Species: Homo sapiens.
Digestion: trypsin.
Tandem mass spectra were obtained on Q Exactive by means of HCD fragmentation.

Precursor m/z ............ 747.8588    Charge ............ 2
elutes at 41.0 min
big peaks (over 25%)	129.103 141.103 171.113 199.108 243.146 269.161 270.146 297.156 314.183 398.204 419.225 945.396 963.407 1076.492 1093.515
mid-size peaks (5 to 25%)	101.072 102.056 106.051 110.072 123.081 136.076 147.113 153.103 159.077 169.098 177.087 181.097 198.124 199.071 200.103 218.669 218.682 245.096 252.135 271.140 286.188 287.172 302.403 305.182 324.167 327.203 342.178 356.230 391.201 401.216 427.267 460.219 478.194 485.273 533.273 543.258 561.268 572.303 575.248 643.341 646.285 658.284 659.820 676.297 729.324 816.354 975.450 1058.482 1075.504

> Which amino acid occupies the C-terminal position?
S (serine).

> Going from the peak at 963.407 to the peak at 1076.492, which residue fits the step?
Gap of 113.085 observed, consistent with residue mass 113.084 for leucine or isoleucine (L/I).

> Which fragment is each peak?
106.051 y1+ | 177.087 y2+ | 419.225 y3+ | 199.108 b2+ | 270.146 b3+ | 398.204 b4+ | 561.268 b5+ | 676.297 b6+ | 963.407 b9+ | 1076.492 b10+ | 659.820 b11++ | 159.077 y2-H2O+ | 401.216 y3-H2O+ | 643.341 y5-H2O+ | 181.097 b2-H2O+ | 252.135 b3-H2O+ | 543.258 b5-H2O+ | 658.284 b6-H2O+ | 729.324 b7-H2O+ | 816.354 b8-H2O+ | 945.396 b9-H2O+ | 1058.482 b10-H2O+ | 171.113 a2+ | 533.273 a5+ | 141.103 PA-CO internal | 169.098 PA internal | 200.103 AQ internal | 286.188 K(gg)A-CO internal | 297.156 PAQ internal | 314.183 K(gg)A internal | 356.230 LK(gg) internal | 427.267 LK(gg)A internal | 460.219 PAQY internal | 478.194 AQYD internal | 485.273 ELK(gg) internal | 572.303 SELK(gg) internal | 575.248 PAQYD internal | 646.285 PAQYDA internal | 101.072 immonium Q | 102.056 immonium E | 136.076 immonium Y

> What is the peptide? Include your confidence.
TPAQYDASELK(gg)AS 99%

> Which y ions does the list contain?
y1, y2 and y3.

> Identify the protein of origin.
Annexin A2 (ANXA2, P07355), residues 105 to 117; it is shared, with other genes numbering 1.

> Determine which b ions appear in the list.
b2, b3, b4, b5, b6, b9, b10 and b11.